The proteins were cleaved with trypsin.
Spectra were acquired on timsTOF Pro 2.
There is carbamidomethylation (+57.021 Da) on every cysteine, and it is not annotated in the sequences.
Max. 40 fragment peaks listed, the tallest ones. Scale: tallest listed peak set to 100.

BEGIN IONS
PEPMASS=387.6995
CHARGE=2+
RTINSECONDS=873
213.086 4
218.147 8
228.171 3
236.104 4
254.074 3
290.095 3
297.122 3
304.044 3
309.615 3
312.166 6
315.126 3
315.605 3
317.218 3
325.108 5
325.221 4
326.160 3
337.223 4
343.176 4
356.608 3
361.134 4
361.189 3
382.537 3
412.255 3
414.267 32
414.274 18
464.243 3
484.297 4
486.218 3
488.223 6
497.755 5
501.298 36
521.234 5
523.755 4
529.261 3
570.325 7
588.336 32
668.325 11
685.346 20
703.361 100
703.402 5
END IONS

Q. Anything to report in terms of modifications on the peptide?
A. No, there is none to report.

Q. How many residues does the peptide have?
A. Length: 8 residues.

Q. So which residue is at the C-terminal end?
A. A (alanine).

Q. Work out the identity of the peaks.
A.
  218.147 y2
  317.218 y3
  414.274 y4
  501.298 y5
  588.336 y6
  703.361 y7
  361.134 b4
  685.346 b7
  343.176 b7^2
  570.325 y6-18
  668.325 b7-17
  228.171 VK internal
  290.095 DSS internal
  325.221 PVK internal
  412.255 SPVK internal

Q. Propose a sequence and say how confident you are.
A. {"ADSSPVKA": "confident, 99%"}